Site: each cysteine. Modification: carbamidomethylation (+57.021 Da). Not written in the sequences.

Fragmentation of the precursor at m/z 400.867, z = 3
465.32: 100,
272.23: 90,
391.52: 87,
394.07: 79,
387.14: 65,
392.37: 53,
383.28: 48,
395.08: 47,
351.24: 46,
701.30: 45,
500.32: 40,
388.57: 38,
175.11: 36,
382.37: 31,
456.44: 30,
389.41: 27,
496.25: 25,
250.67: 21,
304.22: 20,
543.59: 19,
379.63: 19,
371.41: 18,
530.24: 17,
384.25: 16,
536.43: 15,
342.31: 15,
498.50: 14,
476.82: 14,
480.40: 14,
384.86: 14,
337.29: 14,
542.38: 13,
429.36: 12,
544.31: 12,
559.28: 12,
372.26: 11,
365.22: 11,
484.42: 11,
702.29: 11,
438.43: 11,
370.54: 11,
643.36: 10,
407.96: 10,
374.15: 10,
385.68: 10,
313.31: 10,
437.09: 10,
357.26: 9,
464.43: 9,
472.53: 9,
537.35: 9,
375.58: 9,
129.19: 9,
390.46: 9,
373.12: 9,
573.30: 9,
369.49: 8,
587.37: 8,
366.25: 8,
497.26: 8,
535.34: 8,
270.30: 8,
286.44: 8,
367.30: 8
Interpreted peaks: 175.11 [y1 +R] | 272.23 [y2 +P] | 387.14 [y3 +D] | 573.30 [y5 +AD] | 701.30 [y6 +K] | 351.24 [y6^2] | 536.43 [y9^2 +LEQ] | 500.32 [b4] | 407.96 [b7^2 +KAD] | 465.32 [b8^2 +D] | 702.29 [y6 iso1]
Peptide: ELEQKADDPR (near certain)
Modifications: none; Molecular formula: C49H81N15O20; Calculated mass: 1199.5782 Da; Matched intensity: 32%; Taxon: Magallana gigas; Precursor neutral mass: 1199.579 Da; Order not fixed by the main ion series: L2-Q4, A6-D7

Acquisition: The sample originates from Magallana gigas. The sample: material: gill mitochondria; extract: phosphoprotein-enriched mitochondrial proteins. The protease used was trypsin. The fragments were produced by CID. The fragment scans are low resolution (about ±0.5 m/z).